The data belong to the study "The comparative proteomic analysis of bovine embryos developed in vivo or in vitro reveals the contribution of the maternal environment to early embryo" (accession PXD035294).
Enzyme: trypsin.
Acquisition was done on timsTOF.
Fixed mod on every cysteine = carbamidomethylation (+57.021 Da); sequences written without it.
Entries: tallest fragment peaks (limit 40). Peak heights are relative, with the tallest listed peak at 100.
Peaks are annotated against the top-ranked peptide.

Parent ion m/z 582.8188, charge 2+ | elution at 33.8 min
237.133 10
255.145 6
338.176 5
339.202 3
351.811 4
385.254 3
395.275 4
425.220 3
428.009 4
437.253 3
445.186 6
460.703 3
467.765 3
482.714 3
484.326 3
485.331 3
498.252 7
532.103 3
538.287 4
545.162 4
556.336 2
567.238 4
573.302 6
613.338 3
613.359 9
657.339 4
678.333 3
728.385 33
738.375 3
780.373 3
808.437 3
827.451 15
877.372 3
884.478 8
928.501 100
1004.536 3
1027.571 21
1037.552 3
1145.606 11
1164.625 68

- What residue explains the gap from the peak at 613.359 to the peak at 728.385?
  A residue mass of 115.027, that of aspartate (D), matches the observed gap of 115.026.

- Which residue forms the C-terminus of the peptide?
  Arginine, written R.

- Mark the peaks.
  y3+ 385.25, y4+ 484.33, y5+ 613.36, y6+ 728.39, y7+ 827.45, y8+ 928.50, y9+ 1027.57, b2+ 237.13, b3+ 338.18, b4+ 437.25, b7+ 780.37, y2-NH3+ 255.15, prec+ 1164.63, internal-TVDE 445.19

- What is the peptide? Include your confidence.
  HVTVDEVIPR (0.99)

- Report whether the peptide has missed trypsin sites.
  Missed cleavages: none.

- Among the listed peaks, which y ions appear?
  y3, y4, y5, y6, y7, y8 and y9.

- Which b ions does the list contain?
  b2, b3, b4 and b7.

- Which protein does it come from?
  Octanoyl-[acyl-carrier-protein]:protein N-octanoyltransferase LIPT2, mitochondrial (LIPT2, E1BI46), residues 196 to 205.